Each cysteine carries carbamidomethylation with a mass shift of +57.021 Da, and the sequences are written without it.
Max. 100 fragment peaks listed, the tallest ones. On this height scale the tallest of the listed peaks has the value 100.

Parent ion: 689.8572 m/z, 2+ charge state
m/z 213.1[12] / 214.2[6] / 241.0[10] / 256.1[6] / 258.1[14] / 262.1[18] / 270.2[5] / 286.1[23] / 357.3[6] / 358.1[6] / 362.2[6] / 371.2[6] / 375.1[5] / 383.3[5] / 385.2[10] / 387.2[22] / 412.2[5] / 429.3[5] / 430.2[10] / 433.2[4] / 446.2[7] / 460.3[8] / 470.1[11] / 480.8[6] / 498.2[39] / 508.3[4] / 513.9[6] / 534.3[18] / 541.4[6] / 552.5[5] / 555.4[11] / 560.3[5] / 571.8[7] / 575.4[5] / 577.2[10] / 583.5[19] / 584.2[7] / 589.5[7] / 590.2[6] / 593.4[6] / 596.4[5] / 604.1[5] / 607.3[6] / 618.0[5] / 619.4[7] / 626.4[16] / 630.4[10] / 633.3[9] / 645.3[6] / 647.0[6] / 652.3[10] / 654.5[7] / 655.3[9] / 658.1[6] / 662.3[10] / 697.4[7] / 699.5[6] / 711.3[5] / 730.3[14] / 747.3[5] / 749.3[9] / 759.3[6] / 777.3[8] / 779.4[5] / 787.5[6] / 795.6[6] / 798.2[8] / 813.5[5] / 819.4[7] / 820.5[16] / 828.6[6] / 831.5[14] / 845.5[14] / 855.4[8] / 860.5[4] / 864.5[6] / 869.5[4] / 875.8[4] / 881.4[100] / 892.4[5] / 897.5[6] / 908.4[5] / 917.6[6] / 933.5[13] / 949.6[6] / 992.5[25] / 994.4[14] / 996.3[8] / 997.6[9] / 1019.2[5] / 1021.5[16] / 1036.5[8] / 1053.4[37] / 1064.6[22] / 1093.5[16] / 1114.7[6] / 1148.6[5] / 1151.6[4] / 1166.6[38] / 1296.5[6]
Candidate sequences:
  LVLGDPSYFPDR | 0.99
Modifications: none | Chemical formula: C64H95N15O19 | Share of listed intensity explained: 34% | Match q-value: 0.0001 | Neutral mass: 1377.700 Da | Order not shown by the fragments: P6-S7, P10-R12
Peak assignments:
213.1,b2
383.3,b4
387.2,y3
498.2,b5
534.3,y4
577.2,b6-H2O
633.3,y11^2+
697.4,y5
845.5,b8
881.4,y7
992.5,b9
996.3,y8
1036.5,y9-NH3
1053.4,y9
1166.6,y10

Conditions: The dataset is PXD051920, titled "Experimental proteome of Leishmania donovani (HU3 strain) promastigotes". Species of origin: Leishmania donovani. Proteins were proteolysed with trypsin. Data acquired on LTQ Orbitrap Velos. The fragment scans are low resolution (about ±0.5 m/z).